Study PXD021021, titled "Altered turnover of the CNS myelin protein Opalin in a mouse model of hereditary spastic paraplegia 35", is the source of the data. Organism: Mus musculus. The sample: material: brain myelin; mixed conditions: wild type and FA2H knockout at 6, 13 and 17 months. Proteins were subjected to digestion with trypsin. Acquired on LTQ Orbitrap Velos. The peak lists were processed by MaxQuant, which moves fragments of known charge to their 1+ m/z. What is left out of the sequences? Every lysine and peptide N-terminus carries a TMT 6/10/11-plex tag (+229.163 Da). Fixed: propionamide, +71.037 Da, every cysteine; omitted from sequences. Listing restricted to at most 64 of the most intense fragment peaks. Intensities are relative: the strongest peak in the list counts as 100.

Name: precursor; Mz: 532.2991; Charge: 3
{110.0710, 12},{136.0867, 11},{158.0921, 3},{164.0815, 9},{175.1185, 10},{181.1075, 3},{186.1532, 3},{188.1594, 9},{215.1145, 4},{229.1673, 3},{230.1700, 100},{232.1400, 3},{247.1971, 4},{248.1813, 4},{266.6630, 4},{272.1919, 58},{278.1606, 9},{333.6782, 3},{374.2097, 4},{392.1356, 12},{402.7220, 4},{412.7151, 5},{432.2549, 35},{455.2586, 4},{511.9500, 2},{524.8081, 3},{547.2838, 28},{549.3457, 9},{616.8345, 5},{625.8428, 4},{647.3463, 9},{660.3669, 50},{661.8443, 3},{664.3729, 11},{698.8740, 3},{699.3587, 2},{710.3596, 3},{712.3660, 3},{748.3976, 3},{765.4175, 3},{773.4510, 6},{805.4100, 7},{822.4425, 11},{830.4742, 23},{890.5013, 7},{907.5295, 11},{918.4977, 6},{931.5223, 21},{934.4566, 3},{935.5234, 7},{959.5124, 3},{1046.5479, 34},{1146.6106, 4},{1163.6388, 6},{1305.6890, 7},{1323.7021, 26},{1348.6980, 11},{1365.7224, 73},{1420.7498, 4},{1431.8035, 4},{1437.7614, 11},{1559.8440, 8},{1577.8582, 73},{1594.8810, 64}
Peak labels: {"175.1185": "y1", "935.5234": "y8", "524.8081": "y9(2+)", "547.2838": "b2", "660.3669": "b3", "773.4510": "b4", "1323.7021": "b9", "1420.7498": "b10", "158.0921": "y1-NH3", "805.4100": "y7-NH3", "918.4977": "y8-NH3", "1305.6890": "b9-H2O", "230.1700": "whole tag"}
Interpretation: WMLLPPMPQPR (0.80)